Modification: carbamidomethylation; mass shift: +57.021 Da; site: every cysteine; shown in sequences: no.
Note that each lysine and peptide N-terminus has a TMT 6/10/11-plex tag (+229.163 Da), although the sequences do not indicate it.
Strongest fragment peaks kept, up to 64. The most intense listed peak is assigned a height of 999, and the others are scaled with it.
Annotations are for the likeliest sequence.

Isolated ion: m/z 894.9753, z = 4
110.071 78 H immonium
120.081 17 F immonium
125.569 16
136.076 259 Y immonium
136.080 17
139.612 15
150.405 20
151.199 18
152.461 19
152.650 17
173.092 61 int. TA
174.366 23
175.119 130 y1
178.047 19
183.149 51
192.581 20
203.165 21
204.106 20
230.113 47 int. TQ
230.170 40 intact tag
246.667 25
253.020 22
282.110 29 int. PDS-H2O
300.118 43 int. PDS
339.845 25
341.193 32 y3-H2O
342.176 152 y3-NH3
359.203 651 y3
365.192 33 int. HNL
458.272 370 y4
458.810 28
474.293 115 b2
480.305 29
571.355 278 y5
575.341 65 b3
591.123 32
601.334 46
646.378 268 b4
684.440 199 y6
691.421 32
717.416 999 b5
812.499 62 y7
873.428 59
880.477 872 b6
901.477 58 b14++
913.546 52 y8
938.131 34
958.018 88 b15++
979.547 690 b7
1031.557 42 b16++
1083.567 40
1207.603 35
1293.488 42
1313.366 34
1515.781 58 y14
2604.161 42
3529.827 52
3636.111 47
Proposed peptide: MITAAYVPLPTYHNLFPDSMTATQLLVPSR (0.99)
Mods: only the fixed ones; Calculated mass: 3575.8723 Da; Bond coverage: 16 of 29; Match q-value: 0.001; Protein match: RNA-binding protein 39 (RBM39, Q14498); Protein's organism: Homo sapiens; Precursor neutral mass: 3575.872 Da

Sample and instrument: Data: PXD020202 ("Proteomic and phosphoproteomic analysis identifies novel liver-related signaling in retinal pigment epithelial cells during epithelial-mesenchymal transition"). The origin of the sample is Homo sapiens. The sample: strain: hiPSC-derived retinal pigment epithelium (from IMR-90 fibroblast iPSCs); material: cells. For digestion, trypsin was used. Note that the instrument was Q Exactive. Peaks come from MaxQuant's processed lists, in which most multiply charged fragments are given as 1+.